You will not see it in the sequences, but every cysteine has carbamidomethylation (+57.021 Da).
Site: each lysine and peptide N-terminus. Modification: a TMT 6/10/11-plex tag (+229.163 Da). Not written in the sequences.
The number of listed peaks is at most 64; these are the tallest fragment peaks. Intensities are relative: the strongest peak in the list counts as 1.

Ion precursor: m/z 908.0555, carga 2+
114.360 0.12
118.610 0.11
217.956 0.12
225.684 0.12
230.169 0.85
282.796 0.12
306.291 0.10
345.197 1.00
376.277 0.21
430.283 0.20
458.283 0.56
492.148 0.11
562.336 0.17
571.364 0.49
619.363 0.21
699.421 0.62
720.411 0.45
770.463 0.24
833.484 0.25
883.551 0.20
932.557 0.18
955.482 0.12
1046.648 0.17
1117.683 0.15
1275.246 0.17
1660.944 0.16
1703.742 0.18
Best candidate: DILQALVLTGGEK
Confidence: 0.99
Alternative assignments: nothing close
Mods: only the fixed ones
Explained intensity: 76%
Bond coverage: 11 of 12
Protein's organism: Homo sapiens
Neutral mass: 1814.096 Da
Termini: one end was not made by the enzyme
Interpreted peaks: y_1 (376.277), y_3 (562.336), y_4 (619.363), y_5 (720.411), y_6 (833.484), y_7 (932.557), b_1 (345.197), b_2 (458.283), b_3 (571.364), b_4 (699.421), b_5 (770.463), b_6 (883.551), a_2 (430.283), cleaved tag (230.169)

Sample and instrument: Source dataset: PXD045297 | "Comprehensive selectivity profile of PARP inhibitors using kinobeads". Derived from Homo sapiens. Recorded for this sample: material: lysate mix of HEK293, K-562, HepG2 cells and placenta; method: kinobeads pull-down, TMT labelled. The peptides result from digestion with trypsin.